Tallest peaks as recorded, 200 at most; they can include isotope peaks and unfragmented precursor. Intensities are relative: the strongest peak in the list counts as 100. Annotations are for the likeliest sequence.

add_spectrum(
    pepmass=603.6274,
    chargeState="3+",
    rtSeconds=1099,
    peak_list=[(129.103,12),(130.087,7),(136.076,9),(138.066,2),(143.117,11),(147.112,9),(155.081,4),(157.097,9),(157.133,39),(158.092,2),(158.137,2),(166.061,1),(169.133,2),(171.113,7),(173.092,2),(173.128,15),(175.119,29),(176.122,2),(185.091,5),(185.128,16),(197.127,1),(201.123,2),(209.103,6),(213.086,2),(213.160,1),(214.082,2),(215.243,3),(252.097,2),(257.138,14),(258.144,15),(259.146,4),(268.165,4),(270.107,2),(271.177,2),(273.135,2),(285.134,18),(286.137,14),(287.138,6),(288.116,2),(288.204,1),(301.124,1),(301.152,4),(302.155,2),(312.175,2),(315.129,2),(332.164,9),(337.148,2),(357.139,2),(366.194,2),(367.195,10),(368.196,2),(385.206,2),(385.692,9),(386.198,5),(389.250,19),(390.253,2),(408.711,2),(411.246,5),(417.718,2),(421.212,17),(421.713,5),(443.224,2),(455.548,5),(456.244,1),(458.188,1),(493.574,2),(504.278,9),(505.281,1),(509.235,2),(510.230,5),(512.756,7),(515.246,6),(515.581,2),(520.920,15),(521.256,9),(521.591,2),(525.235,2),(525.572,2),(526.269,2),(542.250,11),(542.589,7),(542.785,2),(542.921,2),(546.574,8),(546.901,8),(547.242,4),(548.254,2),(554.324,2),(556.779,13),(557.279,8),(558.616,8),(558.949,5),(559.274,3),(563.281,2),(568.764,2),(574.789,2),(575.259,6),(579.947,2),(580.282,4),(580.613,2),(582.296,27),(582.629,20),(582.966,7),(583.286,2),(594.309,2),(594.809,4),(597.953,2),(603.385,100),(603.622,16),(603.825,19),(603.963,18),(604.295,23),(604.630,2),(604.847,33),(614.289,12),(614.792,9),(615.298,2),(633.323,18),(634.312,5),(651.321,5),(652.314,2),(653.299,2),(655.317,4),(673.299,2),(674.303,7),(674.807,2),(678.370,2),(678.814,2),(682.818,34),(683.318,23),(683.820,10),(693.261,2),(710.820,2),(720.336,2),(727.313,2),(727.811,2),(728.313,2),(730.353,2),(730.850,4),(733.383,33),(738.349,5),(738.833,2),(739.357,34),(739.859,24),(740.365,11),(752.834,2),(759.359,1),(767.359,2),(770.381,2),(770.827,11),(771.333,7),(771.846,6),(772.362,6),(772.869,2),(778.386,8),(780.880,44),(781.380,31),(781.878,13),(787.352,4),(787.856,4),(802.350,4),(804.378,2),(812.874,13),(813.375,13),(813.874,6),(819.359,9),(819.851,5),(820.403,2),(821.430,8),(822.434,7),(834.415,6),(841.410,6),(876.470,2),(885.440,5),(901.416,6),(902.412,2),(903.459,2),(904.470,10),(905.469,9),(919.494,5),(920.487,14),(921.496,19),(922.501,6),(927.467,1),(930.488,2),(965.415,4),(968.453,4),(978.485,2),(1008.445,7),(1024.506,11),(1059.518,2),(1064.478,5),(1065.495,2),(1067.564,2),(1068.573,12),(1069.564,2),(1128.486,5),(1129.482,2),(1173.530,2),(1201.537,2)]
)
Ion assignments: y1 +R (175.119), y2 +L (288.204), y3 +T (389.250), y4 +D (504.278), y5 +E (633.323), y6 +H (770.381), y6^2+ (385.692), y7 +A (841.410), y7^2+ (421.212), y9^2+ +RD (556.779), y10^2+ +D (614.289), y11^2+ +H (682.818), y12^2+ +I (739.357), y13^2+ +M[Oxidation] (812.874), y13^3+ (542.250), y14^3+ +L (579.947), b2 +AL (185.128), b3 +M[Oxidation] (332.164), b5 +IH (582.296), b8 +DRD (968.453), b11^2+ +AHE (653.299), b12^2+ +D (710.820), y1-17 (158.092), y2-17 (271.177), y9-17^2+ (548.254), y11-17^2+ (674.303), y12-18^2+ (730.353), y12-17^2+ (730.850), y13-64^2+ (780.880), y13-17^2+ (804.378), b3-64 (268.165), b13-17^2+ (752.834), a2 (157.133), p-17^3+ (597.953), a2 isotope (158.137), y1 isotope (176.122), y3 isotope (390.253), y7^2+ isotope (421.713), y4 isotope (505.281), y13^3+ isotope (542.589), y13^3+ 2nd isotope (542.921), y9^2+ isotope (557.279), y14^3+ isotope (580.282), y14^3+ 2nd isotope (580.613), y10^2+ isotope (614.792), y10^2+ 2nd isotope (615.298), y11-17^2+ isotope (674.807), y11^2+ isotope (683.318), y11^2+ 2nd isotope (683.820), y12^2+ isotope (739.859), y12^2+ 2nd isotope (740.365), y13-64^2+ isotope (781.380), y13-64^2+ 2nd isotope (781.878), y13^2+ isotope (813.375), y13^2+ 2nd isotope (813.874)
Call: ALM[Oxidation]IHDRDAHEDTLR
Confidence in the match: confident, 99%
Mods: oxidation on M3 | Elemental formula: C74H121N25O26S | Calculated monoisotopic mass: 1807.8635 Da | Mass error: -1.7 ppm | Explained intensity: 39% | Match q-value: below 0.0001 | Protein's organism: Frankia alni | Precursor neutral mass: 1807.860 Da | Order taken from the database: R7-D8

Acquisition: The sample was obtained from Frankia alni ACN14a. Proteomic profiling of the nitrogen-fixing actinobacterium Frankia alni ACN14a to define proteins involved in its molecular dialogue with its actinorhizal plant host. Sample details: strain: ACN14a. Digestion was done with trypsin. Data acquired on Q Exactive.